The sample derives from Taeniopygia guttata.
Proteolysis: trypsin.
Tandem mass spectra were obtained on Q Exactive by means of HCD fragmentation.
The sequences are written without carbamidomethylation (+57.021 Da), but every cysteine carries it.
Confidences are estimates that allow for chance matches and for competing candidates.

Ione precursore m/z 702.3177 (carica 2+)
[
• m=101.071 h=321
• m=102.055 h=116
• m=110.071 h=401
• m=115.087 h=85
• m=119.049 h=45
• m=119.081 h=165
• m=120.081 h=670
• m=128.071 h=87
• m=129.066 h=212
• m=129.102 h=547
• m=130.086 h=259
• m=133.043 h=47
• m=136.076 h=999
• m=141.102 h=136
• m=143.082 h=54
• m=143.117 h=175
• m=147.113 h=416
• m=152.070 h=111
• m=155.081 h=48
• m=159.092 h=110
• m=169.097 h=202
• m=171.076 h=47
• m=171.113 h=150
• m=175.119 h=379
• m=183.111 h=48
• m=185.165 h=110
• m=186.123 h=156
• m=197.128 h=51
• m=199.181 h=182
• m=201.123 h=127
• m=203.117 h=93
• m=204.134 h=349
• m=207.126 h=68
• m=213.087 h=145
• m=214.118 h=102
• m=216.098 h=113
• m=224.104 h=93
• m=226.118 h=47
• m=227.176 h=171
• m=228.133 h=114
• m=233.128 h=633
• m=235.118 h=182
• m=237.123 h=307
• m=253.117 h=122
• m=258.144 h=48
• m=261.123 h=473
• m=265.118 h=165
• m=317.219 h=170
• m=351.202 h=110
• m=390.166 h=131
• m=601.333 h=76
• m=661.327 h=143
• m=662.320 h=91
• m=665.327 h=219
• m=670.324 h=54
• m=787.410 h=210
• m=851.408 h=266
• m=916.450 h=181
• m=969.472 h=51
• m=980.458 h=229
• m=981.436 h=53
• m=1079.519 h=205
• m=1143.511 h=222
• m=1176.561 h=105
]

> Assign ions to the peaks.
| m/z | ion |
|---|---|
| 175.119 | y1 |
| 665.327 | y5 |
| 851.408 | y6 |
| 980.458 | y7 |
| 1143.511 | y8 |
| 261.123 | b2 |
| 601.333 | y5-CH4SO |
| 787.410 | y6-CH4SO |
| 916.450 | y7-CH4SO |
| 1079.519 | y8-CH4SO |
| 1176.561 | y9-CH4SO |
| 233.128 | a2 |
| 670.324 | p-CH4SO 2+ |
| 390.166 | int(PYE) |
| 102.055 | imm E |
| 136.076 | imm Y |
| 159.092 | imm W |

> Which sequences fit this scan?
YPYEWTLM[+15.9949]ER [confident]

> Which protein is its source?
NADH dehydrogenase [ubiquinone] 1 alpha subcomplex subunit 1 (NDUFA1, B5G1H8), residues 41 to 50.

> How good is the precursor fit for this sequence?
The m/z calculates to 702.3186, so the error is -1.3 ppm.